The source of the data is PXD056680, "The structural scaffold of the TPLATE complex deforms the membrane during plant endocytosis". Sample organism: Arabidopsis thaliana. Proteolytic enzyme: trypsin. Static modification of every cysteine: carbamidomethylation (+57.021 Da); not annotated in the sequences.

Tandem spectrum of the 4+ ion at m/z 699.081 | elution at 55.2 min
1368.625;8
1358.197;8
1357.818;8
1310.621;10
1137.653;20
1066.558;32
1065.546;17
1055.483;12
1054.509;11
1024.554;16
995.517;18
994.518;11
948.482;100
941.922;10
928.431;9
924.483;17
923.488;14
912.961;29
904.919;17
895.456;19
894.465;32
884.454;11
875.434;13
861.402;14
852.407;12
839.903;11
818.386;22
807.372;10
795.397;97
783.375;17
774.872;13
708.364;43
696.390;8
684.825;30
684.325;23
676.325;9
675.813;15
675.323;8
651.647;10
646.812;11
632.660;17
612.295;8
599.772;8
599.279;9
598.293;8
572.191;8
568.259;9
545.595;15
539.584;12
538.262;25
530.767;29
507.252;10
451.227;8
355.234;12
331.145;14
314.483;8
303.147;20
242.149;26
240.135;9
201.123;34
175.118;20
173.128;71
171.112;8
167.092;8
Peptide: AVHRPGGGNVDYSGPTSSCVSGLSFER - 99%
Modifications: only the fixed ones; Share of listed intensity explained: 33%; Cleavages seen: 12 of 26; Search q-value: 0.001; Taxon: Arabidopsis thaliana; Observed mass: 2792.295 Da; Order taken from the database: A1-V2, H3-D11, P15-T16, S17-C19, G22-L23, F25-E26
Interpreted peaks: y1 175.118 | y3 451.227 | y4 538.262 | y6 708.364 | y7 795.397 | y8 894.465 | b2 171.112 | b11++ 530.767 | b12++ 612.295 | b13 1310.621 | b14++ 684.325 | b16++ 783.375 | b13-H2O++ 646.812 | b14-H2O++ 675.323 | b14-NH3++ 675.813 | b18-H2O++ 861.402 | b14++ iso1 684.825